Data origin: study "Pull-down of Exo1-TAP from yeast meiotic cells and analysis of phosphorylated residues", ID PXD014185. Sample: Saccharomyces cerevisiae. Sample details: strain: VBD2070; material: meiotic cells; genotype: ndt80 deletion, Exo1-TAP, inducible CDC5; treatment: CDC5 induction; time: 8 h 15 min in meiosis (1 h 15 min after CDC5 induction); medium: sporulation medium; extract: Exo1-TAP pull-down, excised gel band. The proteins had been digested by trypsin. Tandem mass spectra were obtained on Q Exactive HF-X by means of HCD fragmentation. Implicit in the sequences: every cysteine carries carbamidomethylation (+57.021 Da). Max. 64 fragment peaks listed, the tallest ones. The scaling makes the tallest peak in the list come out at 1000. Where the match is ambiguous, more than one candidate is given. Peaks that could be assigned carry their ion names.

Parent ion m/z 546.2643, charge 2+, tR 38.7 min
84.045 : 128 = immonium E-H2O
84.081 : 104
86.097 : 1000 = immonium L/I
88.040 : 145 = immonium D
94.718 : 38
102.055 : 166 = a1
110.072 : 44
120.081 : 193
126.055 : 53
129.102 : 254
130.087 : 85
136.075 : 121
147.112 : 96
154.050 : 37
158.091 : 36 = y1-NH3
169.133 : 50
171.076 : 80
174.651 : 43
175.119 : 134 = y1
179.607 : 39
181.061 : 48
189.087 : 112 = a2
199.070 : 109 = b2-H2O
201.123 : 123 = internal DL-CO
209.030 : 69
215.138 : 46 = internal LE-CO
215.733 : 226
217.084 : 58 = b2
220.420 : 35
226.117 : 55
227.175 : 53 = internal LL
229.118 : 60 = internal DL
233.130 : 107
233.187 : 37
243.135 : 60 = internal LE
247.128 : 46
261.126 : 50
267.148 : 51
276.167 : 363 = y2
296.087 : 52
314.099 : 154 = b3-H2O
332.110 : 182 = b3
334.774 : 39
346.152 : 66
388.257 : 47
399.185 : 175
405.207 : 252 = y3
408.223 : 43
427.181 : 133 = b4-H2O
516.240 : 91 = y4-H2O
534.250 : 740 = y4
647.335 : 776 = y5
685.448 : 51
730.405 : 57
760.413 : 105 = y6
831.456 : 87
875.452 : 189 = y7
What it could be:
1. ESDLLEETR (99%)
Calculated mass: 1090.5142 Da
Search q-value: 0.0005
Source protein: Condensin complex subunit 2 (BRN1, P38170)
Protein positions: 422-430
Organism: Saccharomyces cerevisiae
Precursor neutral mass: 1090.514 Da
Stretches of unproven order: E1-S2